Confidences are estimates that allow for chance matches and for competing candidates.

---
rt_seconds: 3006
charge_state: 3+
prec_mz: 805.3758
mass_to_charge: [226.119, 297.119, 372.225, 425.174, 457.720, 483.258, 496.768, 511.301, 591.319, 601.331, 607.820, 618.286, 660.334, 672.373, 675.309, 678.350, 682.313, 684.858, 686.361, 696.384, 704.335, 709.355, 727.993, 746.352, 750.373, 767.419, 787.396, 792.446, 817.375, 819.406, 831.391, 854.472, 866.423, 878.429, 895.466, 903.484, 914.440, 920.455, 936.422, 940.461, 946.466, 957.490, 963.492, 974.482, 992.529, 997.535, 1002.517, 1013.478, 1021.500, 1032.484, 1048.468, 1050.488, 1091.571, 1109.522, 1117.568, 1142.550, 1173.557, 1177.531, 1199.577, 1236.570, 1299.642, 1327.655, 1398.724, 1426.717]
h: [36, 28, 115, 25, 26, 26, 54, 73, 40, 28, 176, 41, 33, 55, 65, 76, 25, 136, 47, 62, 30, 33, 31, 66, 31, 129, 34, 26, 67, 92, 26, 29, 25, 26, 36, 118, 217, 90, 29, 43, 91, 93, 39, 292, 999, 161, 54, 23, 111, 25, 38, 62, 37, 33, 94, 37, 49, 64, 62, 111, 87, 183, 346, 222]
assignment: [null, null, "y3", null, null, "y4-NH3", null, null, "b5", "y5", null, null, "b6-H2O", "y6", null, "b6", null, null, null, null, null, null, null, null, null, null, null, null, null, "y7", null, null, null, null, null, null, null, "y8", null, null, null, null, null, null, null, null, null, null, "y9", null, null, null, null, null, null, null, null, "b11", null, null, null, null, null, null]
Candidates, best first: {"YDKLASPEDSASETTM(+15.99)ATQPQK": "90%"}
Elemental formula: C100H160N26O41S | Calculated monoisotopic mass: 2413.0955 Da | Mass error: +4.2 ppm | Species: Toxoplasma gondii

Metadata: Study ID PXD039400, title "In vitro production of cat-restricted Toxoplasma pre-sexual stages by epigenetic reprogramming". Organisms in this study: Homo sapiens and Toxoplasma gondii RH. Sample conditions: strain: RH AP2XII-1 mAID / AP2XI-2 mAID; material: infected human foreskin fibroblast cells; genotype: AP2XII-1 and AP2XI-2 conditional double knockdown (auxin-inducible degron); treatment: indole-3-acetic acid (AP2 depletion); time: 48 h; medium: DMEM with 10% fetal bovine serum. The proteins had been digested by trypsin. Spectrometer: Q Exactive HF.